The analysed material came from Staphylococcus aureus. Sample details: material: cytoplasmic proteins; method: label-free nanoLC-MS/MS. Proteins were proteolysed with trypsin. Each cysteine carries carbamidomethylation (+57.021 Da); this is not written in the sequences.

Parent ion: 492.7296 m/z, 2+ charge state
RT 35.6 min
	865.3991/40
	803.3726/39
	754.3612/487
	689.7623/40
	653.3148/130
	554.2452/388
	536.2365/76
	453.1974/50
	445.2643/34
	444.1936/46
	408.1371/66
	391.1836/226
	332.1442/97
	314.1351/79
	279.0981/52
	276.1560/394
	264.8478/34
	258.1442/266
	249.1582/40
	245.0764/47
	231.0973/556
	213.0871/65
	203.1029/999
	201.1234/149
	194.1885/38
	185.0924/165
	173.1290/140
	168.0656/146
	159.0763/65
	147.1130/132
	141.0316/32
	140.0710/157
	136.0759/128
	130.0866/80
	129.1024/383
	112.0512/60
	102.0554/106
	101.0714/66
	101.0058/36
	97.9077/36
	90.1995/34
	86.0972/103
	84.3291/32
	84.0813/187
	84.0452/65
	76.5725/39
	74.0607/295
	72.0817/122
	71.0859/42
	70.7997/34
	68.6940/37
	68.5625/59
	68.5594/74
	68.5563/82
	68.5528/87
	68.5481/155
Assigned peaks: {"y1 +K": 147.1130, "y2 +E": 276.1560, "y3 +D": 391.1836, "y4 +Y": 554.2452, "y5 +V": 653.3148, "y6 +T": 754.3612, "b2 +TE": 231.0973, "b3 +T": 332.1442, "y1-H2O": 129.1024, "y1-NH3": 130.0866, "y2-H2O": 258.1442, "y4-H2O": 536.2365, "y7-H2O": 865.3991, "b2-H2O": 213.0871, "b3-H2O": 314.1351, "a1": 74.0607, "a2": 203.1029, "TV-CO internal": 173.1290, "TV internal": 201.1234, "DE internal": 245.0764, "YD internal": 279.0981, "YDE internal": 408.1371, "imm V": 72.0817, "imm E-H2O": 84.0452, "imm K-NH3": 84.0813, "imm E": 102.0554, "imm Y": 136.0759}
Proposed sequence: TETVYDEK
Match probability: 0.99
Mods: none
Theoretical neutral mass: 983.4448 Da
Error: -0.1 ppm
Matched intensity: 76%
Protein: Uncharacterized leukocidin-like protein 2 (SAV2005, Q931I5)
Observed mass: 983.445 Da